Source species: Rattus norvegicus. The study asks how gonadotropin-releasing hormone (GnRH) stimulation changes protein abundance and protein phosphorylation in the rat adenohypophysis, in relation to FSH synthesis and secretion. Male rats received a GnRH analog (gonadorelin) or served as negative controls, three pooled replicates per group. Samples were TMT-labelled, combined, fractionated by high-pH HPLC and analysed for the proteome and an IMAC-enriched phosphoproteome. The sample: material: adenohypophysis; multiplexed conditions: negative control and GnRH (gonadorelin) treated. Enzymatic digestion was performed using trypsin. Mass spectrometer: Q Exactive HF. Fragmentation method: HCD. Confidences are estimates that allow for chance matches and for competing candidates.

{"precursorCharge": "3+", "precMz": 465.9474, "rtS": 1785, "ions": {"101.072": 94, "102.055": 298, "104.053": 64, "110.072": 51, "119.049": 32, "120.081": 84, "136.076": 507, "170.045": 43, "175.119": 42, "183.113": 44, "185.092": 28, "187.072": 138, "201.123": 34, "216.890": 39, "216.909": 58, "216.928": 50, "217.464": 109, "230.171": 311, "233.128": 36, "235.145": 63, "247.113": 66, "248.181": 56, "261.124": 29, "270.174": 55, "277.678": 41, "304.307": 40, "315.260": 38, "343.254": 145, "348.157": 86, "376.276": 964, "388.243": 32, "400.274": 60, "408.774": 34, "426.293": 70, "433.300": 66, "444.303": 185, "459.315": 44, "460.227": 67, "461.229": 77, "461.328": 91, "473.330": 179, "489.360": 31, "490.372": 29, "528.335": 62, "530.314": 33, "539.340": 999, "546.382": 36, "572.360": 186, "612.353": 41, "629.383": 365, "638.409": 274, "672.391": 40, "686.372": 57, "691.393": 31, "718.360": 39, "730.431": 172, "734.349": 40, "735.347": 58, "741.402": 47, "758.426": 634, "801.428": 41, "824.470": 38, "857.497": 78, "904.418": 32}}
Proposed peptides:
1) [TMT6plex]-LTQGEVYK[TMT6plex] (confidence 0.99)
PTMs: a TMT 6/10/11-plex tag on the N-terminus and a TMT 6/10/11-plex tag on K8 | Molecular formula: C58[13C]8H108N12[15N]2O18 | Calculated mass: 1394.8175 Da | Intensity explained: 71% | Backbone bonds with an ion: 7 of 7 | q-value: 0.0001 | Source protein: Fatty acid synthase (Fasn, P12785) | Protein positions: 986-993 | Protein's organism: Rattus norvegicus
Assignments: 376.276: y1+ | 539.340: y2+ | 270.174: y2++ | 638.409: y3+ | 824.470: y5+ | 343.254: b1+ | 444.303: b2+ | 572.360: b3+ | 629.383: b4+ | 758.426: b5+ | 857.497: b6+ | 426.293: b2-H2O+ | 612.353: b4-NH3+ | 741.402: b5-NH3+ | 315.260: a1+ | 730.431: a5+ | 187.072: int GE | 101.072: immonium Q | 102.055: immonium E | 136.076: immonium Y | 230.171: intact tag